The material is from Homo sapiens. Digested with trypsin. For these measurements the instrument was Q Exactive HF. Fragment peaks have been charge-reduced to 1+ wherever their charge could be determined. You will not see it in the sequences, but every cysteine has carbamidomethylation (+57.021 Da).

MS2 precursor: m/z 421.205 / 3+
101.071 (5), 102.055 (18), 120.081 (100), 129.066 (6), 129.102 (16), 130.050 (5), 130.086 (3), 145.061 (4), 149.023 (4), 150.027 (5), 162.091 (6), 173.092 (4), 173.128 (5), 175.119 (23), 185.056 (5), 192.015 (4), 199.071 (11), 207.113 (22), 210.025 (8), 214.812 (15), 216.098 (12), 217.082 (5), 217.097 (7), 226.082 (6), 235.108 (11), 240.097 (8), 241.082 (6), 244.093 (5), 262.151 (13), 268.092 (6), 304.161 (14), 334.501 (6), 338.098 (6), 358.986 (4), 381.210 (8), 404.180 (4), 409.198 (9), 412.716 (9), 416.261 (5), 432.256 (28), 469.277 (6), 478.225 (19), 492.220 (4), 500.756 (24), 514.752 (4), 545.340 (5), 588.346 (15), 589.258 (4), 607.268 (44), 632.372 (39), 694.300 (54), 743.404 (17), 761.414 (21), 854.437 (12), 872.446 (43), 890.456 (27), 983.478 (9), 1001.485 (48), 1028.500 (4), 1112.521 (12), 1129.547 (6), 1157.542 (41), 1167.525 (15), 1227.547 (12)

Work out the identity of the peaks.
{"Imm-Q": 101.071, "Imm-E": 102.055, "y1": 175.119, "a2": 216.098, "b2-18": 226.082, "b2": 244.093, "y2": 304.161, "y6(2+)": 381.210, "y3": 432.256, "y8-18(2+)": 500.756, "y4": 545.340, "y5": 632.372, "y6-18": 743.404, "y6": 761.414, "y7-18": 872.446, "y7": 890.456, "y8-17": 1001.485, "y9-18": 1129.547}

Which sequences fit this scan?
1. NEQEESIKER - near certain

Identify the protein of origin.
Kinesin-like protein KIF15 (KIF15, Q9NS87), residues 1244 to 1253.